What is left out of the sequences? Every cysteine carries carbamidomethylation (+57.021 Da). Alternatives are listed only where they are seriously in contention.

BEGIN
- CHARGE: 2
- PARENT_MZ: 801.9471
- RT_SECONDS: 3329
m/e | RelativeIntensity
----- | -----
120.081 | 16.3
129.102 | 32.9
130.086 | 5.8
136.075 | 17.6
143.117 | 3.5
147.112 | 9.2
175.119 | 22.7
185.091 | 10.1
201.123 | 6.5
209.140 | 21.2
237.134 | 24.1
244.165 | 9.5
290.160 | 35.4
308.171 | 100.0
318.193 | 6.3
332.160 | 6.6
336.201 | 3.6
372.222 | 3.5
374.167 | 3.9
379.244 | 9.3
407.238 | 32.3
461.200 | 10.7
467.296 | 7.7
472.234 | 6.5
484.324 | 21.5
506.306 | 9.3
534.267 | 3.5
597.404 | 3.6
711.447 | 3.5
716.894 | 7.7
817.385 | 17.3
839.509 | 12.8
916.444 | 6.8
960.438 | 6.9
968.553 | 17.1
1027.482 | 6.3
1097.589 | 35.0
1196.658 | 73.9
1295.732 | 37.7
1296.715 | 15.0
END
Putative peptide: GIHVVEEQNLPLVR, probability 99%
Calculated mass: 1601.8889 Da
Bonds covered: 10 of 13
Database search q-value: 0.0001
Measured neutral mass: 1601.880 Da
Stretches of unproven order: G1-I2, P11-V13
Peaks accounted for: 308.171 b3; 1196.658 y10; 1295.732 y11; 290.160 b3-H2O; 1097.589 y9; 407.238 b4; 237.134 HV internal; 175.119 y1; 484.324 y4; 209.140 HV-CO internal; 968.553 y8; 839.509 y7; 379.244 a4; 506.306 b5; 467.296 y4-NH3; 716.894 y12 2+; 336.201 HVV internal; 597.404 y5; 711.447 y6; 143.117 a2
Probable second peptide in the scan: SPFEVQVGPEAGMQK (2+, m/z 802.39): 147.112 y1; 185.091 b2; 332.160 b3; 461.200 b4; 534.267 y5; 817.385 y8

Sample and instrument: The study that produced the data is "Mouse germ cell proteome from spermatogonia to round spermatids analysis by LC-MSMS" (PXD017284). In terms of species, the sample is from Mus musculus. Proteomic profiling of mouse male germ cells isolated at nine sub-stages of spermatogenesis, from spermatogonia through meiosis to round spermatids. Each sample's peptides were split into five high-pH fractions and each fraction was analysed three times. The sample: material: male germ cells; fraction: fraction 2. The protease here was trypsin. Instrument = Q Exactive HF; fragmentation = HCD.